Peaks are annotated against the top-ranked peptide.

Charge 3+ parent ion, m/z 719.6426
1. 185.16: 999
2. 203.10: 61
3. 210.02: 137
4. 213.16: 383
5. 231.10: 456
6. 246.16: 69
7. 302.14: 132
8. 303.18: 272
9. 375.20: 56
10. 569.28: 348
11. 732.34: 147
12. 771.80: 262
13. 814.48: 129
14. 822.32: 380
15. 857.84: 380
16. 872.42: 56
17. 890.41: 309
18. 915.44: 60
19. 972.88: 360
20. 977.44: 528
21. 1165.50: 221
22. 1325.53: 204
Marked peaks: 246.16 -> y(2) +AR, 375.20 -> y(3) +E, 569.28 -> y(5) +GH, 732.34 -> y(6) +Y, 890.41 -> y(8) +GT, 977.44 -> y(9) +S, 1165.50 -> y(11) +GM, 1325.53 -> y(12) +C[+57.0215], 771.80 -> y(14)(2+) +GC[+57.0215], 822.32 -> y(15)(2+) +T, 857.84 -> y(16)(2+) +A, 972.88 -> y(18)(2+) +TE, 213.16 -> b(2) +LV, 185.16 -> a(2), 203.10 -> internal TE-28, 231.10 -> internal TE, 302.14 -> internal TEA
Top candidate: LVTEATGC[+57.0215]C[+57.0215]GMSGTYGHEAR (confidence 99%)
Error: -1.2 ppm; From protein: D-2-hydroxyglutarate dehydrogenase (ydiJ, Q88EH0); Position in protein: 932-951

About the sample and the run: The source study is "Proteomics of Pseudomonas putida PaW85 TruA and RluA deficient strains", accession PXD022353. The specimen is from Pseudomonas putida KT2440. Cells grown in M9 glucose + casamino acids to mid-log (OD580 ~1.0); whole-cell proteome trypsin digested; label-free LC-MS/MS on Agilent 1200 nanoLC with LTQ Orbitrap XL; MaxQuant/Perseus quantification. The sample: strain: PaW85 (KT2440 isogenic); material: whole cells; genotype: rluA deletion; medium: M9 glucose + casamino acids; time: mid-log phase. Proteolysis: trypsin. Instrument of acquisition: LTQ Orbitrap XL.